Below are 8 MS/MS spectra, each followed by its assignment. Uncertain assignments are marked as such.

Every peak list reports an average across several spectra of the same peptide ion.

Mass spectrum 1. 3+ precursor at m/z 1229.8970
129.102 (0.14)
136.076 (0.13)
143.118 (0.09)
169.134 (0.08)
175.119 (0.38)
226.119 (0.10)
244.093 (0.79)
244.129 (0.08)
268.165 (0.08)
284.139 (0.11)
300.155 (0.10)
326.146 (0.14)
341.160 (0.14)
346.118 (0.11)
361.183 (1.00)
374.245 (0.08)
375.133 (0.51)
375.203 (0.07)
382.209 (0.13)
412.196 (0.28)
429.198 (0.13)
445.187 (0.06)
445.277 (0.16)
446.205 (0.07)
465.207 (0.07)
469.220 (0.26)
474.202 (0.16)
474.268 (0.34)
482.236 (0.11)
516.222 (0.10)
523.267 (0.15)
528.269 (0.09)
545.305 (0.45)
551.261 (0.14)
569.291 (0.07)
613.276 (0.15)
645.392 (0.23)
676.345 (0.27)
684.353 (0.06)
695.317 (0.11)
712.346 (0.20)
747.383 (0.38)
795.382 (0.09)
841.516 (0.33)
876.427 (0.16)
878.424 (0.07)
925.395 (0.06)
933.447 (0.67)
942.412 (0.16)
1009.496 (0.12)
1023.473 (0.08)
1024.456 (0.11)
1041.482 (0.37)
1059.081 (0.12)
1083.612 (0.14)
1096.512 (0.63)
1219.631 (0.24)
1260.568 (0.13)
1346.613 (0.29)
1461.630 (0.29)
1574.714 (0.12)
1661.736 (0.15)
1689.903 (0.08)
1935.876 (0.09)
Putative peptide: DQMVGPWQVPVAN[+0.9840]C[+57.0215]AVTTASLDSYYGEAMAIGER
Match confidence: very high, 99%
Could also be: none
Monoisotopic mass: 3686.6691 Da; Matched intensity: 67%; Taxon: Escherichia coli; Stretches of unproven order: D1-Q2, G5-Q8, P10-A19, S23-Y24, G32-E33
Assigned peaks: Imm-Y = 136.076, y1 = 175.119, b2 = 244.093, internal PVA = 268.165, internal PW = 284.139, internal IGE = 300.155, internal GPW = 341.160, y3 = 361.183, b3 = 375.133, internal PWQ = 412.196, a4 = 446.205, internal GPWQ = 469.220, b4 = 474.202, y4 = 474.268, y5 = 545.305, y6 = 676.345, y7 = 747.383, y8 = 876.427, b8-NH3 = 925.395, y9 = 933.447, b8 = 942.412, b9-H2O = 1023.473, b9-NH3 = 1024.456, b9 = 1041.482, y10 = 1096.512, y12 = 1346.613, y13 = 1461.630, y14 = 1574.714, y15 = 1661.736

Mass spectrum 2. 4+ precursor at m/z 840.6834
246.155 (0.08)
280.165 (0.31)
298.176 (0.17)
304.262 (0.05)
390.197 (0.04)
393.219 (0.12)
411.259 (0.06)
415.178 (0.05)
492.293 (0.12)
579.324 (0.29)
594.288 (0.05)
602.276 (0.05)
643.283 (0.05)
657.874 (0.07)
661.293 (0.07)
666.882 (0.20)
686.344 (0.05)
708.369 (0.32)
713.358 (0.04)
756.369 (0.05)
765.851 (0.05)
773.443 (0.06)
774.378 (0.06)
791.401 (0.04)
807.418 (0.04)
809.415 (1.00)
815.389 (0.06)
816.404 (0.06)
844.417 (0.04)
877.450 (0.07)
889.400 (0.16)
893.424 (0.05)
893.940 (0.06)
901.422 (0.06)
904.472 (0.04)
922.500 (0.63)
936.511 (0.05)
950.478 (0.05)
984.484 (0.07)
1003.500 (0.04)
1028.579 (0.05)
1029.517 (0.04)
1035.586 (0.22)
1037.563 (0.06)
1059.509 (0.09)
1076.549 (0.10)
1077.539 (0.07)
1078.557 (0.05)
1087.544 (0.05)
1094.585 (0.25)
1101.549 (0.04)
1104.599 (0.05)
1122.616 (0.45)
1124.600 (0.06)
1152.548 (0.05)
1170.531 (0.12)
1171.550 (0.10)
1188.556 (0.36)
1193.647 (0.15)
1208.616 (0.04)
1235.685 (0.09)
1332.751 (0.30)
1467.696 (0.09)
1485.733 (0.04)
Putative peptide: E[-18.0106]AAN[+0.9840]KGTGKWTSQSALDLGEPLSLITESVFAR
Match confidence: high, 90%
Could also be: none
Monoisotopic mass: 3358.7045 Da; Matched intensity: 58%; Taxon: Escherichia coli; Stretches of unproven order: E1-E20, A31-R32
Assigned peaks: y2 = 246.155, internal PLS-H2O = 280.165, internal PLS = 298.176, y3 = 393.219, internal PLSL = 411.259, internal DLGE = 415.178, y4 = 492.293, y5 = 579.324, y12-H2O^2 = 657.874, y12^2 = 666.882, y6 = 708.369, y7-H2O = 791.401, y7 = 809.415, y8 = 922.500, y9 = 1035.586, y10-H2O = 1104.599, y10 = 1122.616, y11 = 1235.685, y12 = 1332.751

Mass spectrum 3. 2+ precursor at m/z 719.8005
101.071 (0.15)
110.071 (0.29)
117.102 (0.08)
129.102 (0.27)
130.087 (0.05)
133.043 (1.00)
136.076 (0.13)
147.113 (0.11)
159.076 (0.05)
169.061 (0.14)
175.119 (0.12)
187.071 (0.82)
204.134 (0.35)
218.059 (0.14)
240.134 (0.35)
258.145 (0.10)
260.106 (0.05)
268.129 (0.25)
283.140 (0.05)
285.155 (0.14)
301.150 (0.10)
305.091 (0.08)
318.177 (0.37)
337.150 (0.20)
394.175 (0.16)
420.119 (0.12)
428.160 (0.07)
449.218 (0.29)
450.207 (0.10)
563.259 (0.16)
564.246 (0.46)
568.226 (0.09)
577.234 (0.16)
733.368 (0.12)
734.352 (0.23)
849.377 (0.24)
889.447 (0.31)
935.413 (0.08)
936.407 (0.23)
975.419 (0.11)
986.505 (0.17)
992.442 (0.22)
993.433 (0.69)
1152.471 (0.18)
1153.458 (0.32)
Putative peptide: EGVC[+57.0215]GSDGLN[+0.9840]MNGK
Match confidence: moderate, 70%
Could also be: EGVC[+57.0215]GSDGLNMN[+0.9840]GK (very low, 30%)
Taxon: Escherichia coli
Assigned peaks (top candidate): y1-H2O = 129.102, y1-NH3 = 130.087, Imm-C(cam) = 133.043, y1 = 147.113, a2 = 159.076, b2-H2O = 169.061, b2 = 187.071, y2 = 204.134, internal C[+57.0215]G = 218.059, a3 = 258.145, internal VC[+57.0215] = 260.106, b3-H2O = 268.129, y3-NH3 = 301.150, internal C[+57.0215]GS = 305.091, y3 = 318.177, internal C[+57.0215]GSD = 420.119, b4-H2O = 428.160, y4 = 449.218, y5 = 564.246, y11-H2O^2 = 568.226, y11^2 = 577.234, y7 = 734.352, y8 = 849.377, y9 = 936.407, y10-H2O = 975.419, y10 = 993.433, y11 = 1153.458

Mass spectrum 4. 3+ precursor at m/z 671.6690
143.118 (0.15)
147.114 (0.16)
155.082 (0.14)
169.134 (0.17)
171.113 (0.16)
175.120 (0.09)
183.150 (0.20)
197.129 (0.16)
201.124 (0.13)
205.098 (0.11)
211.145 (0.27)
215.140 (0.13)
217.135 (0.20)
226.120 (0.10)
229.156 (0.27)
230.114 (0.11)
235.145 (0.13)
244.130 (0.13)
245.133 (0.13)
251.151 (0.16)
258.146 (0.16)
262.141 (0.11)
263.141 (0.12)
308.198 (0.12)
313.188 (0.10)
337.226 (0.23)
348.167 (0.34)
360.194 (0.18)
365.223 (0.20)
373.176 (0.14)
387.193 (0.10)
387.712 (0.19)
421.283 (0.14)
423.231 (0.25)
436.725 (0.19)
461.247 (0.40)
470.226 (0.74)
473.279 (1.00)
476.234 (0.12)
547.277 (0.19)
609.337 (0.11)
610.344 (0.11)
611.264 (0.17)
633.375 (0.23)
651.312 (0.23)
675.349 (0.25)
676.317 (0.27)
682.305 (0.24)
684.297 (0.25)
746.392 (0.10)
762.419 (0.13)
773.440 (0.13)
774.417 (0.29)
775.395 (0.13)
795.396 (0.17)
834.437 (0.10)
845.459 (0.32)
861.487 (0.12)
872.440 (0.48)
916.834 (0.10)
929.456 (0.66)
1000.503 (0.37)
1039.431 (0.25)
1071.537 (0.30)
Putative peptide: E[-18.0106]RESAEPEELVEPFLTR
Match confidence: high, 90%
Could also be: none
Monoisotopic mass: 2011.9851 Da; Matched intensity: 10%; Taxon: Escherichia coli; Stretches of unproven order: E1-E6, P7-E9, P13-T16
Assigned peaks: y1 = 175.120, y5 = 633.375, b12-NH3^2 = 682.305, b6 = 684.297, y6 = 762.419, y7 = 861.487, b9 = 1039.431

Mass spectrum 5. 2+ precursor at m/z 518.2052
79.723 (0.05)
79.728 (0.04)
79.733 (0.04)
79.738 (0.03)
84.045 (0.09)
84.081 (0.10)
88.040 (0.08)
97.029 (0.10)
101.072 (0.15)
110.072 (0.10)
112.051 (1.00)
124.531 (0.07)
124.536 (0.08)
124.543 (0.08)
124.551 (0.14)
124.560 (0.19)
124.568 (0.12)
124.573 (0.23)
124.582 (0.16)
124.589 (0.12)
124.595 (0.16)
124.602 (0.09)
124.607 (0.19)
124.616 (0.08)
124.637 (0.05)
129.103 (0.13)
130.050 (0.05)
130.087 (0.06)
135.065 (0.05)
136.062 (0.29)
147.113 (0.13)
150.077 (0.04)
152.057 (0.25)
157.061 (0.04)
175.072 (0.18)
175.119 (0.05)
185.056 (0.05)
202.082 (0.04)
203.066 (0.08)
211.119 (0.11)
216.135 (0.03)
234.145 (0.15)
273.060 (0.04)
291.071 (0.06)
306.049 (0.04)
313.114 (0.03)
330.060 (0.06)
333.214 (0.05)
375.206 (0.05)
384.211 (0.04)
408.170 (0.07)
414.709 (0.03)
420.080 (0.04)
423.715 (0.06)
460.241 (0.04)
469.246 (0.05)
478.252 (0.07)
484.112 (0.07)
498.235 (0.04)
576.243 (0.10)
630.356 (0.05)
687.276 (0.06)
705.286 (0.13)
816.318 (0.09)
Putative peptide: DSQEY[+79.9663]VSK
Match confidence: very high, 99%
Could also be: none
Monoisotopic mass: 1034.3958 Da; Matched intensity: 27%; Taxon: Escherichia coli; Stretches of unproven order: D1-S2
Assigned peaks: Imm-E-H2O = 84.045, Imm-K-NH3 = 84.081, a1 = 88.040, Imm-Q = 101.072, y1-H2O = 129.103, y1-NH3 = 130.087, y1 = 147.113, a2 = 175.072, b2-H2O = 185.056, b2 = 203.066, y2-H2O = 216.135, y2 = 234.145, b3-H2O = 313.114, y3 = 333.214, y6-H2O^2 = 408.170, y4 = 576.243, y5-H2O = 687.276, y5 = 705.286, y6-NH3 = 816.318

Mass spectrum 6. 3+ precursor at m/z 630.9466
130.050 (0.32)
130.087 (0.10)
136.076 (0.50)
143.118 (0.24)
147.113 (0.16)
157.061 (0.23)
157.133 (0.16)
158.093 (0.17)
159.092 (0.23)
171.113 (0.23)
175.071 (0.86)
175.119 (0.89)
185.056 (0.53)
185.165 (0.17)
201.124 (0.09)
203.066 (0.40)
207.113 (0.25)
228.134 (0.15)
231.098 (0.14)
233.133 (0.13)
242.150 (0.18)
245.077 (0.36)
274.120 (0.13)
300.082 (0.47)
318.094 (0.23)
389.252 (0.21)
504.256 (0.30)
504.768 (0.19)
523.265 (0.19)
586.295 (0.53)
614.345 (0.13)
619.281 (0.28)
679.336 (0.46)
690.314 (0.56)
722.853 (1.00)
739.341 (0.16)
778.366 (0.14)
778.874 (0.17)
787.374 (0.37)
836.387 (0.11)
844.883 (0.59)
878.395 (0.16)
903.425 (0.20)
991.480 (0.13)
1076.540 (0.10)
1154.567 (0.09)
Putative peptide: DSDESWYLRSENAYR
Match confidence: very high, 99%
Could also be: none
Monoisotopic mass: 1889.8180 Da; Matched intensity: 65%; Taxon: Escherichia coli; Stretches of unproven order: D1-S2, L8-R9, S10-E11, N12-Y14
Assigned peaks: Imm-Y = 136.076, y1-NH3 = 158.093, Imm-W = 159.092, a2 = 175.071, y1 = 175.119, b2-H2O = 185.056, b2 = 203.066, internal DE = 245.077, internal SW = 274.120, b3-H2O = 300.082, b3 = 318.094, y8^2 = 504.768, y4 = 523.265, y9^2 = 586.295, y10^2 = 679.336, y11^2 = 722.853, y6 = 739.341, y12-H2O^2 = 778.366, y12-H2O^2 13C = 778.874, y12^2 = 787.374, y13^2 = 844.883, y9-NH3 = 1154.567

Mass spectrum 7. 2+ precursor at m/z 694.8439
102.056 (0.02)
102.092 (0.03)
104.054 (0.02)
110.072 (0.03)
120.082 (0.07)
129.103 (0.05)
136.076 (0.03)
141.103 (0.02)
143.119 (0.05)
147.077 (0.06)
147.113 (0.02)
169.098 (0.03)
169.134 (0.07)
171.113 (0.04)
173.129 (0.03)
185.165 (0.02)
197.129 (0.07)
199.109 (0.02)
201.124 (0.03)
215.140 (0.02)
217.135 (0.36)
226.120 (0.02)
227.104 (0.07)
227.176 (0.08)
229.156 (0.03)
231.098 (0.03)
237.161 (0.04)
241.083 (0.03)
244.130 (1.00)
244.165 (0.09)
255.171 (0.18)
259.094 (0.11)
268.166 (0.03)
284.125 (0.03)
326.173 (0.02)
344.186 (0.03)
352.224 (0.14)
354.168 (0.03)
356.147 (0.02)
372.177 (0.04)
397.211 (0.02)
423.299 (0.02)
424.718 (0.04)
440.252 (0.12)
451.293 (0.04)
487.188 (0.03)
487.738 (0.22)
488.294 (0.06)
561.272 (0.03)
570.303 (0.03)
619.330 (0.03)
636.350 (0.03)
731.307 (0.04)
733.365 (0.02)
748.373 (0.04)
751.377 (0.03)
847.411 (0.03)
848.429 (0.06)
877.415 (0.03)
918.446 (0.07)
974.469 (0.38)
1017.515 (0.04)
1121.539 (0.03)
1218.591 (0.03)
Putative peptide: EEIVANYHANTK
Match confidence: high, 90%
Could also be: none
Monoisotopic mass: 1387.6732 Da; Matched intensity: 13%; Taxon: Escherichia coli; Stretches of unproven order: H8-T11
Assigned peaks: a1 = 102.056, Imm-H = 110.072, y1-H2O = 129.103, Imm-Y = 136.076, y1 = 147.113, a2 = 231.098, b2-H2O = 241.083, b2 = 259.094, a3 = 344.186, b3-H2O = 354.168, b3 = 372.177, y5 = 570.303, y6 = 733.365, y7 = 847.411, y8 = 918.446, y9 = 1017.515

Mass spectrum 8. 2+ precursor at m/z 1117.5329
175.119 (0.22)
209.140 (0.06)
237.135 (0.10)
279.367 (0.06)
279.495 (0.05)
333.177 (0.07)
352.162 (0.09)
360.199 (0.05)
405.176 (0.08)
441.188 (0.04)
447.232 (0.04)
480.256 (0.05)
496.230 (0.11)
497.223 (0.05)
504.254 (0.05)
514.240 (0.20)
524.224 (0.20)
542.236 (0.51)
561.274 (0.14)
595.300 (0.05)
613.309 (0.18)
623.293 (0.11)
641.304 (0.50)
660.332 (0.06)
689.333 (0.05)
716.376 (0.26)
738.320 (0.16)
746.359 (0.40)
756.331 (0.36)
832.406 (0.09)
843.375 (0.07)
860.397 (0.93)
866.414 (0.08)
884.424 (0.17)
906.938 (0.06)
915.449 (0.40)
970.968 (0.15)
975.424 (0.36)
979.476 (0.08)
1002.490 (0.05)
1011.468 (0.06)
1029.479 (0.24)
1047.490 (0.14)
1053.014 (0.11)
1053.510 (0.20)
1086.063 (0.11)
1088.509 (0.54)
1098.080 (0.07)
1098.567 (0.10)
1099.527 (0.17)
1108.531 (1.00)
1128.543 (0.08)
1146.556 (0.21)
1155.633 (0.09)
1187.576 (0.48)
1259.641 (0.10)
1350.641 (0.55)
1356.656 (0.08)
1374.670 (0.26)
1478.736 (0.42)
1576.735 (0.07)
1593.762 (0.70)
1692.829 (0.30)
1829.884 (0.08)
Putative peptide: EFQHVDKYVLDNGQGGSGQR
Match confidence: very high, 99%
Could also be: none
Monoisotopic mass: 2233.0512 Da; Matched intensity: 88%; Taxon: Escherichia coli; Stretches of unproven order: G18-Q19
Assigned peaks: y1 = 175.119, internal HV-CO = 209.140, internal HV = 237.135, internal HVD = 352.162, y3 = 360.199, b3 = 405.176, y4 = 447.232, internal HVDK = 480.256, y5 = 504.254, a4 = 514.240, b4-H2O = 524.224, b4 = 542.236, y6 = 561.274, a5 = 613.309, b5-H2O = 623.293, b5 = 641.304, y7 = 689.333, b6-H2O = 738.320, y8 = 746.359, b6 = 756.331, y9-NH3 = 843.375, y9 = 860.397, b7-H2O = 866.414, b7 = 884.424, y17-NH3^2 = 906.938, y17^2 = 915.449, y18-NH3^2 = 970.968, y10 = 975.424, y18^2 = 979.476, b8-H2O = 1029.479, b8 = 1047.490, y19^2 = 1053.014, y19^2 13C = 1053.510, y11 = 1088.509, parent-H2O^2 = 1108.531, b9-H2O = 1128.543, b9 = 1146.556, y12 = 1187.576, b10 = 1259.641, y13 = 1350.641, b11-H2O = 1356.656, b11 = 1374.670, y14 = 1478.736, y15-NH3 = 1576.735, y15 = 1593.762, y16 = 1692.829, y17 = 1829.884

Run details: The specimen is from Escherichia coli. Fragmentation was carried out by HCD.